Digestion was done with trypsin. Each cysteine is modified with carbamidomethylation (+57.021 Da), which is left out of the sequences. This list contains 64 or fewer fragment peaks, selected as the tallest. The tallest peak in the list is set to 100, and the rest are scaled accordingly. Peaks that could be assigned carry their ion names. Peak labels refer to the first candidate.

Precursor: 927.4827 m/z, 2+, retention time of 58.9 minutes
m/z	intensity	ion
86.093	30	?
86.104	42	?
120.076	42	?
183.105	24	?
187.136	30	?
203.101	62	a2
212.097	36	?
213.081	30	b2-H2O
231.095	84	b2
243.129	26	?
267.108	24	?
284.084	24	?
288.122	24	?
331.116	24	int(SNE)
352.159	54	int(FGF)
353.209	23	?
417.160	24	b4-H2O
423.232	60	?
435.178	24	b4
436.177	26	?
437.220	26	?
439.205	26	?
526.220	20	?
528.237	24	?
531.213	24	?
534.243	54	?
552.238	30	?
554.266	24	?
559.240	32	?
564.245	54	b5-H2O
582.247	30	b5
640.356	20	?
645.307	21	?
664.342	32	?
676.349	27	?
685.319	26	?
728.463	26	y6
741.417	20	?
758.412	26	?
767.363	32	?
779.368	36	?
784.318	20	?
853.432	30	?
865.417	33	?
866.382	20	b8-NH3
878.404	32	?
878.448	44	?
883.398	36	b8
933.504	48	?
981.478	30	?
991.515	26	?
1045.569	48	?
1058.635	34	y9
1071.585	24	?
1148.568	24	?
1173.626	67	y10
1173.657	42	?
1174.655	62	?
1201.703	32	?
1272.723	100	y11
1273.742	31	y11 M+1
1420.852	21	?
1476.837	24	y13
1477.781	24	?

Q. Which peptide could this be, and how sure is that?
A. TEFGFVN[Deamidated]SNELLEILK - 85%; TEFGFVNSN[Deamidated]ELLEILK - 10%

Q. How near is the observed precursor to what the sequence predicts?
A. +2.7 ppm, based on a calculated m/z of 927.4802.

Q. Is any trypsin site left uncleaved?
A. No.

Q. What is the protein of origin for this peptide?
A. Glycosyltransferase family 4 protein (HGK51_04875, A0ABD7CDQ9, Helicobacter pylori), residues 258 to 273 (shared; other genes: 25).